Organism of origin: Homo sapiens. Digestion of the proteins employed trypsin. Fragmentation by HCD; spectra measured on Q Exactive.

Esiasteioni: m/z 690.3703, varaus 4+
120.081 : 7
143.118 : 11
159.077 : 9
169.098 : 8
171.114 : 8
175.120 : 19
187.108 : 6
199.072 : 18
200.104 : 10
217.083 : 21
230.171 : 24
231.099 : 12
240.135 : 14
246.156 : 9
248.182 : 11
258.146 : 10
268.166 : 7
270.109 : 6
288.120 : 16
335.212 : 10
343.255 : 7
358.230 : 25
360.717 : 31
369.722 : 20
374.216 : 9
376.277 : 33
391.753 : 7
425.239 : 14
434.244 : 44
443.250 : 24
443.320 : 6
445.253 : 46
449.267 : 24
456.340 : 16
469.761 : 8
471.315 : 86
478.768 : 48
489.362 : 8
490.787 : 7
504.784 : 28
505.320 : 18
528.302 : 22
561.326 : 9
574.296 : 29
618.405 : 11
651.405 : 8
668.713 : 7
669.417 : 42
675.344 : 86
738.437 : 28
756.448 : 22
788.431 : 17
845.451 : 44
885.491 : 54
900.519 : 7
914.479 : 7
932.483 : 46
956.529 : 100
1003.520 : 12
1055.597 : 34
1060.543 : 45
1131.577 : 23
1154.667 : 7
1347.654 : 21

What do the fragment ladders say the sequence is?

The neutral mass of the precursor (m/z 690.3703, 4+) is 2757.452 Da.

Starting from water plus a proton (19.018), the y series reads from the C-terminus:
y1 175.120: +156.102 = R
y2 246.156: +71.036 = A
y3 374.216: +128.060 = Q
y4 445.253: +71.037 = A
y5 574.296: +129.043 = E
y6 675.344: +101.048 = T
y7 788.431: +113.087 = L/I
y8 845.451: +57.020 = G
y9 932.483: +87.032 = S
y10 1003.520: +71.037 = A
y11 1060.543: +57.023 = G
y12 1131.577: +71.034 = A
y14 1347.654: +216.077 = perhaps D + T, or E + S (order unknown)
Remaining mass between the last y ion and MH+: 1410.81 = an open gap

Series: b; read from: N-terminus; start: a proton (1.007):
b1 358.230: +357.223 = Q with the terminal +229.16
b2 471.315: +113.085 = L/I
b4 669.417: +198.102 = perhaps P + T (order unknown)
b5 756.448: +87.031 = S
b6 885.491: +129.043 = E
b7 956.529: +71.038 = A
b8 1055.597: +99.068 = V
b9 1154.667: +99.070 = V

Between the cleavages of b 1154.667 and y 1347.654, by the precursor mass: 257.15 = perhaps R + T (order unknown)

These singly charged ions give only part of the sequence: (tmt)-QL(198.102 Da)SEAVV(257.15 Da)(216.077 Da)AGASGLTEAQAR. Read L as L or I.

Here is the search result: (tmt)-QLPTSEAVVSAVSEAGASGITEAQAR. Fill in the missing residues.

198.102: PT, 198.100 by calculation
257.15: SAV, 257.138 by calculation
216.077: SE, 216.075 by calculation
Calculated mass 2757.435 Da; observed 2757.452 Da.

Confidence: very likely
Annotation:
143.118 int AV-CO
159.077 int SA
169.098 int VS-H2O
171.114 int AV
175.120 y1
187.108 int VS
199.072 int SE-H2O
200.104 int AQ
217.083 int SE
230.171 intact tag
231.099 int TE
240.135 int VSA-H2O
246.156 y2
258.146 int VSA
270.109 int SEA-H2O
288.120 int SEA
358.230 b1
374.216 y3
443.320 a2
445.253 y4
471.315 b2
574.296 y5
651.405 b4-H2O
669.417 b4
675.344 y6
738.437 b5-H2O
756.448 b5
788.431 y7
845.451 y8
885.491 b6
914.479 y9-H2O
932.483 y9
956.529 b7
1003.520 y10
1055.597 b8
1060.543 y11
1131.577 y12
1154.667 b9
1347.654 y14